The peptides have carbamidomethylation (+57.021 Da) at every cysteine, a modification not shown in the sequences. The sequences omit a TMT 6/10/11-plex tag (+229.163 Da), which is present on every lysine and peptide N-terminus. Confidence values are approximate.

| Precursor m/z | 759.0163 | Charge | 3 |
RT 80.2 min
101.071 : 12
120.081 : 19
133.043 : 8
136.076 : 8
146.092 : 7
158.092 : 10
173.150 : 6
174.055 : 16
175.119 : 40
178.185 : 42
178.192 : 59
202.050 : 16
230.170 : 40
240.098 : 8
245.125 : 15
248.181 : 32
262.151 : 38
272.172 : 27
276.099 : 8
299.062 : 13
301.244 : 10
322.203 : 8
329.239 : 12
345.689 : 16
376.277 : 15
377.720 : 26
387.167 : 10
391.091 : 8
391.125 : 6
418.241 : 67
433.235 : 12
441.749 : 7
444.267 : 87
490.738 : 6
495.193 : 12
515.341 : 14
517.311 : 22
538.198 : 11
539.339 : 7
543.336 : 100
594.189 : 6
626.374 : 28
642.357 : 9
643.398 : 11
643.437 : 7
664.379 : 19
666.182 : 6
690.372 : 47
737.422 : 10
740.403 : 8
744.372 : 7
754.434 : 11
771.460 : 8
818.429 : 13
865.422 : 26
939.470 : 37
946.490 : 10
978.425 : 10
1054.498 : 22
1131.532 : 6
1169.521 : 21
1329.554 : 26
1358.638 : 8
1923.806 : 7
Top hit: VDVM[Oxidation]QQCDDGW[Dioxidation]FVGVSR
Match confidence: 90%
Alternative assignments: none
Modified residues: oxidation on M4 and dioxidation on W11 | Formula: C93[13C]4H148N25[15N]O33S2 | Precursor mass error: +1.0 ppm | Share of listed intensity explained: 63% | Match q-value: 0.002 | Species: Homo sapiens | Order taken from the database: G10-W11, G14-V15
Peak labels: 101.071 is imm Q, 120.081 is imm F, 133.043 is imm C(cam), 158.092 is y1-NH3, 175.119 is y1, 230.170 is tag ion, 245.125 is y2-NH3, 262.151 is y2, 276.099 is int M[Oxidation]Q, 301.244 is a1, 329.239 is b1, 391.091 is int CDD, 391.125 is int DGW[Dioxidation], 418.241 is y4, 444.267 is b2, 515.341 is a3, 517.311 is y5, 538.198 is int DGW[Dioxidation]F, 543.336 is b3, 626.374 is b4-CH4SO, 664.379 is y6, 690.372 is b4, 754.434 is b5-CH4SO, 818.429 is b5, 865.422 is y7-NH3, 939.470 is y8, 946.490 is b6, 1054.498 is y9, 1169.521 is y10, 1329.554 is y11

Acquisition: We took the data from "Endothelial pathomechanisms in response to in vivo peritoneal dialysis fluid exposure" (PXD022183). Derived from Homo sapiens. Digestion protease: trypsin. Spectra were acquired by HCD fragmentation; the instrument was Q Exactive.